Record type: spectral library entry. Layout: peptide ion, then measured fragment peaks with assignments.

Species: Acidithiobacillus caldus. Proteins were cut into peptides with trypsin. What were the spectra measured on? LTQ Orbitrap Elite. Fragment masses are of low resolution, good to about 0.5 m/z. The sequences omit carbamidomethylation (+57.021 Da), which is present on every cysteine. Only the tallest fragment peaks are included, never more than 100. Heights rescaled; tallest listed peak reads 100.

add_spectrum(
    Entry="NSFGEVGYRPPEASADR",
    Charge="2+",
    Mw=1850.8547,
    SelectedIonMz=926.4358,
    mzs=[274.0, 304.1, 314.1, 323.0, 332.1, 339.2, 349.1, 361.1, 367.1, 393.1, 420.2, 435.1, 436.1, 438.2, 441.1, 458.2, 491.3, 506.2, 507.2, 518.2, 519.2, 520.2, 532.2, 577.2, 578.1, 603.2, 604.3, 605.3, 648.2, 649.2, 659.3, 659.8, 660.3, 664.3, 668.3, 686.3, 724.3, 751.3, 752.3, 761.3, 779.3, 780.2, 802.5, 824.4, 836.4, 837.4, 842.4, 843.4, 907.4, 908.5, 909.4, 916.5, 917.0, 917.4, 917.9, 918.4, 981.5, 982.4, 992.5, 993.4, 1010.5, 1011.5, 1044.4, 1045.6, 1060.5, 1061.5, 1062.6, 1079.5, 1101.6, 1143.5, 1144.5, 1158.5, 1159.5, 1189.6, 1190.6, 1201.5, 1202.5, 1257.7, 1300.6, 1301.6, 1305.6, 1309.6, 1316.6, 1317.4, 1333.6, 1334.6, 1386.6, 1404.6, 1429.6, 1477.6, 1486.6, 1487.6, 1491.6, 1548.6, 1580.7, 1659.6, 1660.6, 1661.6, 1677.7, 1678.7],
    intensities=[2, 3, 2, 3, 2, 2, 6, 2, 3, 3, 7, 5, 4, 7, 3, 5, 8, 8, 4, 5, 34, 5, 5, 7, 6, 8, 17, 7, 19, 11, 35, 16, 6, 5, 7, 7, 3, 5, 9, 5, 15, 10, 11, 8, 37, 18, 63, 19, 23, 29, 28, 27, 22, 32, 100, 53, 5, 5, 2, 11, 39, 15, 5, 2, 2, 4, 2, 2, 2, 5, 7, 12, 4, 3, 5, 22, 10, 2, 8, 4, 5, 4, 4, 3, 25, 17, 2, 2, 2, 2, 4, 2, 2, 2, 2, 5, 15, 10, 52, 45],
    label=["", "", "", "", "b3-17", "", "b3", "y3", "", "", "", "", "", "", "", "", "", "", "", "b5-17", "y5", "y5 isotope", "", "", "", "", "", "", "y6", "y6 isotope", "y12(2+)", "", "", "", "", "", "", "", "y14(2+)", "", "", "", "", "y8-18", "b8-18", "b8-18 isotope", "y8", "y8 isotope", "", "", "", "", "", "parent-18(2+)", "", "parent-17(2+)", "y9-17", "a9", "b9-18", "b9-17", "b9", "b9 isotope", "", "", "", "", "", "", "", "y10-18", "y10-17", "", "", "", "", "y11-17", "y11-17 isotope", "", "y12-17", "y12-17 isotope", "a12", "", "b12-17", "b12-17 isotope", "b12", "b12 isotope", "b13-18", "b13", "y13-17", "", "y14-17", "y14-17 isotope", "b14", "", "", "b16-18", "b16-17", "b16-17 isotope", "b16", "b16 isotope"]
)
ID confidence: very strong

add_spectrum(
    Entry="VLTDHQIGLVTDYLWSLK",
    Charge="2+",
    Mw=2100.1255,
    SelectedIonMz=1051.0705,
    mzs=[347.2, 380.2, 381.2, 411.3, 414.3, 482.2, 494.3, 515.3, 516.3, 533.4, 534.1, 538.4, 562.3, 566.4, 567.3, 583.4, 593.2, 595.4, 646.5, 647.5, 648.4, 676.4, 677.4, 694.4, 695.4, 708.4, 729.0, 763.5, 779.6, 789.5, 807.5, 808.5, 809.5, 810.5, 837.1, 837.5, 864.6, 865.5, 894.6, 924.6, 925.6, 945.1, 945.6, 946.1, 977.6, 978.6, 1002.1, 1025.6, 1026.6, 1033.6, 1042.2, 1042.7, 1058.7, 1076.7, 1077.7, 1124.7, 1125.7, 1126.6, 1159.8, 1160.6, 1177.8, 1178.8, 1237.8, 1238.8, 1275.8, 1292.7, 1293.8, 1294.8, 1295.8, 1296.8, 1383.5, 1407.9, 1408.9, 1409.9, 1455.9, 1456.8, 1457.6, 1457.9, 1463.1, 1517.9, 1518.8, 1535.9, 1536.9, 1537.9, 1544.6, 1568.9, 1570.0, 1570.9, 1671.7, 1673.0, 1673.8, 1674.1, 1695.7, 1736.8, 1755.0, 1756.0, 1756.9, 1757.1, 1842.8, 1957.0],
    intensities=[6, 2, 2, 2, 4, 4, 2, 3, 2, 14, 3, 8, 2, 11, 2, 3, 2, 5, 9, 3, 2, 6, 3, 36, 10, 4, 4, 4, 6, 9, 39, 12, 37, 17, 27, 29, 12, 5, 7, 10, 6, 7, 12, 5, 30, 18, 6, 33, 16, 7, 14, 12, 5, 25, 15, 20, 17, 3, 4, 3, 2, 2, 12, 5, 7, 27, 16, 100, 61, 21, 2, 50, 42, 14, 11, 6, 3, 2, 3, 1, 2, 16, 9, 3, 2, 9, 5, 3, 1, 2, 2, 2, 2, 1, 7, 4, 2, 2, 2, 2],
    label=["y3", "", "", "b4-18", "", "", "", "y4-18", "", "y4", "", "a5", "", "b5", "b5 isotope", "", "", "", "y5", "y5 isotope", "", "b6-18", "", "b6", "b6 isotope", "", "", "", "a7", "b7-18", "b7", "b7 isotope", "y6", "y6 isotope", "y14(2+)", "", "b8", "b8 isotope", "y15(2+)", "y7", "y7 isotope", "y16(2+)", "", "", "b9", "b9 isotope", "", "y8", "y8 isotope", "", "parent-18(2+)", "", "b10-18", "b10", "b10 isotope", "y9", "y9 isotope", "", "b11-18", "", "b11", "", "y10", "y10 isotope", "b12-17", "b12", "b12 isotope", "y11", "y11 isotope", "", "", "y12", "y12 isotope", "", "b13", "b13 isotope", "", "", "", "y13-18", "y13-17", "y13", "y13 isotope", "", "", "b14", "b14 isotope", "", "", "y14", "y14 isotope", "", "", "", "b15", "b15 isotope", "", "", "", ""]
)
ID confidence: very strong

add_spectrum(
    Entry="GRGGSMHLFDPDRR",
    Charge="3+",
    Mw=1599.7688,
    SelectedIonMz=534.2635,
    mzs=[166.0, 166.5, 175.0, 197.0, 213.0, 214.0, 223.6, 228.5, 234.0, 236.2, 249.5, 254.9, 263.0, 263.6, 272.1, 272.6, 273.0, 313.1, 328.1, 328.6, 331.2, 342.1, 342.5, 384.7, 387.1, 398.7, 399.2, 399.6, 403.1, 441.9, 455.5, 458.2, 459.8, 472.2, 513.9, 514.3, 522.6, 522.9, 523.2, 526.2, 528.2, 528.6, 626.7, 627.2, 631.2, 635.8, 636.3, 636.8, 658.3, 683.3, 694.4, 694.9, 713.8, 714.3, 714.8, 723.4, 737.9, 771.5, 787.4, 796.4, 797.5, 805.3, 806.1, 845.2, 846.4, 860.1, 918.6, 920.5, 943.4, 1040.4, 1058.5, 1059.5, 1060.5, 1061.6, 1270.5, 1271.6, 1272.0, 1272.5, 1273.6],
    intensities=[50, 8, 13, 3, 2, 1, 2, 1, 2, 2, 1, 2, 16, 5, 100, 30, 4, 8, 13, 6, 24, 22, 8, 6, 7, 29, 7, 5, 4, 5, 5, 4, 7, 10, 10, 16, 17, 33, 14, 14, 17, 12, 4, 3, 3, 39, 35, 8, 7, 14, 10, 9, 19, 6, 4, 4, 4, 3, 2, 8, 3, 8, 2, 1, 2, 2, 2, 2, 3, 1, 67, 37, 12, 2, 27, 18, 1, 7, 1],
    label=["y2(2+)", "", "y1", "b2-17", "", "", "", "", "", "", "", "", "", "", "y4(2+)", "", "", "y2-18", "b4", "", "y2", "b7(2+)", "", "", "a5", "b8(2+)", "", "", "y6(2+)", "", "", "", "y7(2+)", "b9(2+)", "", "", "", "", "", "y4-17", "", "", "b12-18(2+)", "", "", "b12(2+)", "", "", "y5", "b7", "y12(2+)", "", "b13(2+)", "", "", "", "", "", "y6-18", "b8", "b8 isotope", "y6", "", "", "", "", "", "", "b9", "", "b10", "b10 isotope", "", "", "b12", "b12 isotope", "", "", "y10"]
)
ID confidence: very strong

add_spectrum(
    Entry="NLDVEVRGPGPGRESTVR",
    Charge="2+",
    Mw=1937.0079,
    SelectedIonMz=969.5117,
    mzs=[357.3, 362.4, 401.2, 444.3, 462.3, 463.4, 518.4, 529.3, 546.4, 555.3, 573.4, 574.4, 575.4, 591.4, 606.4, 621.4, 654.9, 675.4, 676.0, 684.5, 685.0, 685.4, 720.5, 721.0, 789.6, 790.0, 790.5, 791.0, 798.5, 799.0, 799.6, 826.6, 882.6, 883.1, 883.5, 891.6, 892.0, 892.6, 939.6, 940.1, 952.1, 952.6, 960.6, 961.1, 961.6, 1005.7, 1037.8, 1038.6, 1039.6, 1056.7, 1094.7, 1095.7, 1096.7, 1112.7, 1113.7, 1134.7, 1191.5, 1191.8, 1249.8, 1305.7, 1306.7, 1330.7, 1331.8, 1347.8, 1348.3, 1348.8, 1349.7, 1476.8, 1477.1, 1477.7, 1496.0, 1564.9],
    intensities=[1, 1, 1, 4, 4, 2, 1, 1, 1, 1, 17, 1, 2, 5, 2, 2, 3, 5, 4, 19, 13, 5, 7, 8, 14, 21, 17, 8, 64, 56, 17, 10, 12, 24, 14, 66, 56, 33, 60, 69, 54, 84, 69, 100, 53, 2, 1, 2, 2, 2, 1, 5, 2, 9, 6, 1, 1, 2, 1, 4, 1, 3, 2, 13, 1, 6, 2, 3, 1, 1, 1, 1],
    label=["", "", "", "y4-18", "y4", "", "", "", "", "", "y5-18", "", "", "y5", "", "", "", "y13-18(2+)", "", "y13(2+)", "", "", "", "", "y15-18(2+)", "", "", "", "y15(2+) or a7", "", "", "b7", "b17(2+)", "", "b8", "", "", "", "", "", "", "", "parent-18(2+)", "", "", "", "", "", "", "", "", "y11-17", "y11-17 isotope", "y11", "y11 isotope", "b11", "", "", "", "", "", "b13-17", "b13-17 isotope", "b13", "", "", "", "b14", "", "", "", ""]
)
ID confidence: very strong